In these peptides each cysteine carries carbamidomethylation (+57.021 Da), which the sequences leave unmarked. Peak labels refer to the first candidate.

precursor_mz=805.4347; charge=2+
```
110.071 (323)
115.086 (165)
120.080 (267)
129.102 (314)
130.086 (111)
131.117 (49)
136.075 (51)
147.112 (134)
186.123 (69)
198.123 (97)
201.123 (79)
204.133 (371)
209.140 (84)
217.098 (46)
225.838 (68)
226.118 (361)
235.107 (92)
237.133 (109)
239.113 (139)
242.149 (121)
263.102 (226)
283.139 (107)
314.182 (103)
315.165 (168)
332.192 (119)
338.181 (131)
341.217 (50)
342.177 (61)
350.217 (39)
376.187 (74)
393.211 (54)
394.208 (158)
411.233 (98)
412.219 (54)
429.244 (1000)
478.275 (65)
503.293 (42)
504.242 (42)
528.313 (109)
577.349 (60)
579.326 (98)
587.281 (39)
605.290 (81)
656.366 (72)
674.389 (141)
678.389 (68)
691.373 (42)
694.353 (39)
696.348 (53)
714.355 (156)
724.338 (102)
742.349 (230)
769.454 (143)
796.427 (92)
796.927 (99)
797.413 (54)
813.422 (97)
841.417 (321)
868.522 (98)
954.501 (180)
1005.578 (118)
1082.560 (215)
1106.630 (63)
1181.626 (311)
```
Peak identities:
mz,ion
429.244,y4
204.133,y2
226.118,int PQ
110.071,H immonium
841.417,b7
129.102,y1-H2O
1181.626,b10
120.080,F immonium
742.349,b6
263.102,b2
1082.560,b9
954.501,b8
315.165,y3-NH3
714.355,a6
769.454,y7
674.389,y12²⁺
239.113,int TH
147.112,y1
338.181,int THV
242.149,int LQ
332.192,y3
1005.578,y9
130.086,y1-NH3
528.313,y5
237.133,int HV
283.139,int PQG
314.182,y3-H2O
724.338,b6-H2O
796.927,precursor-NH3²⁺
411.233,y4-H2O
868.522,y8
198.123,int PQ-CO
813.422,a7
235.107,a2
796.427,precursor-H2O²⁺
209.140,int HV-CO
605.290,b5
376.187,b3
656.366,y6
186.123,y2-H2O
478.275,int HVIQ
1106.630,y10
412.219,y4-NH3
341.217,int VIQ
504.242,b4
503.293,y9²⁺
587.281,b5-H2O
350.217,int HVI
ID: FDLQTHVIQVPQGK
Assignment confidence: 99%
Close rivals: none close
Modifications: none
Chemical formula: C73H116N20O21
Calculated monoisotopic mass: 1608.8624 Da
Mass error: -4.7 ppm
Cleavages seen: 12 of 13
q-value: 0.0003
Taxon: Homo sapiens
Precursor neutral mass: 1608.855 Da
Order not shown by the fragments: F1-D2

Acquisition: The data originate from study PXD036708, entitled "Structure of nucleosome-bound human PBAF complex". Biological source: Homo sapiens. The protease here was trypsin. The fragmentation method was HCD, and the measurements were made on Q Exactive.